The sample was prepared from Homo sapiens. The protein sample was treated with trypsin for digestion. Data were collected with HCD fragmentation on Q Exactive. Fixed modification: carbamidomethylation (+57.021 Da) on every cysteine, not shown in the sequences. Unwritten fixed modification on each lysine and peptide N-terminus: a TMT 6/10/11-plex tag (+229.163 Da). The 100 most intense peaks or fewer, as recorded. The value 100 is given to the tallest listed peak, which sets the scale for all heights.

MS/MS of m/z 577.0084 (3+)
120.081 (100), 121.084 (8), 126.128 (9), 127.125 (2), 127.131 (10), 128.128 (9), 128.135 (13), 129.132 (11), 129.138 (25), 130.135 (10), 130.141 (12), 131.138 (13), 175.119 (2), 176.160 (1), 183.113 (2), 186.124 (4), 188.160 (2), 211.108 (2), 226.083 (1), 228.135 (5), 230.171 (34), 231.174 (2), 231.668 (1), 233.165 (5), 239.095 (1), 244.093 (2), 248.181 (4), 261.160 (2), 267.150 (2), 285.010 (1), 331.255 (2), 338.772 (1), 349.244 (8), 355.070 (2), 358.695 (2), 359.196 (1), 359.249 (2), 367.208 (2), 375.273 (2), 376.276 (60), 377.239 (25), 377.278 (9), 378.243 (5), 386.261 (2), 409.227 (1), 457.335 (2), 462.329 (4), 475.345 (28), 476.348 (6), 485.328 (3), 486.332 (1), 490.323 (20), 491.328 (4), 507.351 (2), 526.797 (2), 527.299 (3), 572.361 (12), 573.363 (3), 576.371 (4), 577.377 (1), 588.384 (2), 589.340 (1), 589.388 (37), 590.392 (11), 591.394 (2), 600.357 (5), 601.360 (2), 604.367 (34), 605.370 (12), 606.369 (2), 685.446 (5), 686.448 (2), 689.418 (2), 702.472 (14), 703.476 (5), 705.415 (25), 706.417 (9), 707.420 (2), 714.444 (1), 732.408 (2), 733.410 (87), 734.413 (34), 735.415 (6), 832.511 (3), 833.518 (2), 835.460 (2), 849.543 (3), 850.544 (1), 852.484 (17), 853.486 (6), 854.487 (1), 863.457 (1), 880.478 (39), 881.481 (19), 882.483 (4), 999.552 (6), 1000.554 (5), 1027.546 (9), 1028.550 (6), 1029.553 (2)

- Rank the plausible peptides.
  FLNEFFLNVK (99%)

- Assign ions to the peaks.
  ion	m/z
imm(F)	120.081
imm(F) isotope	121.084
reporter	126.128
reporter	127.125
reporter	127.131
reporter	128.128
reporter	128.135
reporter	129.132
reporter	129.138
reporter	130.135
reporter	130.141
reporter	131.138
int. NE-H2O	226.083
int. LN	228.135
intact tag	230.171
intact tag isotope	231.174
int. FL-CO	233.165
int. NE	244.093
int. FL	261.160
a1	349.244
y1-NH3	359.249
y1	376.276
b1	377.239
y1 isotope	377.278
b1 isotope	378.243
y2-H2O	457.335
a2	462.329
y2	475.345
y2 isotope	476.348
b2	490.323
b2 isotope	491.328
y3-NH3	572.361
y3-NH3 isotope	573.363
y3	589.388
y3 isotope	590.392
y3 2nd isotope	591.394
b3	604.367
b3 isotope	605.370
b3 2nd isotope	606.369
y4-NH3	685.446
y4-NH3 isotope	686.448
y4	702.472
y4 isotope	703.476
a4	705.415
a4 isotope	706.417
a4 2nd isotope	707.420
b4	733.410
b4 isotope	734.413
b4 2nd isotope	735.415
y5-NH3	832.511
y5-NH3 isotope	833.518
y5	849.543
y5 isotope	850.544
a5	852.484
a5 isotope	853.486
a5 2nd isotope	854.487
b5-NH3	863.457
b5	880.478
b5 isotope	881.481
b5 2nd isotope	882.483
a6	999.552
a6 isotope	1000.554
b6	1027.546
b6 isotope	1028.550
b6 2nd isotope	1029.553

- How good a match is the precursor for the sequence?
  The theoretical m/z is 577.0078, which gives an error of +1.0 ppm.

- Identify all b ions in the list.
  b1, b2, b3, b4, b5 and b6.

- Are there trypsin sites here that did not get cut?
  Missed sites: 0.